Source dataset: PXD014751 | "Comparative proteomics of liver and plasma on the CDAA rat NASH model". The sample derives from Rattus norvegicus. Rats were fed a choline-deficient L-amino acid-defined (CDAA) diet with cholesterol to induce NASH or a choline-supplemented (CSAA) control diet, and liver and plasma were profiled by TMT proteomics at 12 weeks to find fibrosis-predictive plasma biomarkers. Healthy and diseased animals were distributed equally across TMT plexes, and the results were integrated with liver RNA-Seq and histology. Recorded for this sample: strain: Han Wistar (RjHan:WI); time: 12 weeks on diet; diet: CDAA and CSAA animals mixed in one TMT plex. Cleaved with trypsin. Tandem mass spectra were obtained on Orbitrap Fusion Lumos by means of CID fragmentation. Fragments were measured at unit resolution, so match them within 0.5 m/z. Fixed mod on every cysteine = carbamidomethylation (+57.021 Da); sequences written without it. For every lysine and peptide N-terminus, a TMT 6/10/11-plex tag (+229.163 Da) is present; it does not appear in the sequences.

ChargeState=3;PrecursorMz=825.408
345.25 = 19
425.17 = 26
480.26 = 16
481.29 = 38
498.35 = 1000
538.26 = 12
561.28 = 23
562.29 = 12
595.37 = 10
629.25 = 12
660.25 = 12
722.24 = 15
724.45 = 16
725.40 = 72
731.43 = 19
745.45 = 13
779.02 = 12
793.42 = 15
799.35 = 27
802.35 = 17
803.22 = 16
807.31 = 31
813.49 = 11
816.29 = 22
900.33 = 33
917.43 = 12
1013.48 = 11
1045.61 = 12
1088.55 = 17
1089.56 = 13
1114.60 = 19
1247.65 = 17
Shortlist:
1. VVSTEGDQSDITLTGLDSDHR [0.99]
PTMs: only the fixed ones; Chemical formula: C99[13C]4H169N28[15N]O41; Intensity explained: 71%; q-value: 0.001; Precursor neutral mass: 2473.202 Da; Order not shown by the fragments: V1-L13, G15-R21
Peak assignments: 498.35 = b3-17; 725.40 = y6-17; 900.33 = y8; 799.35 = y7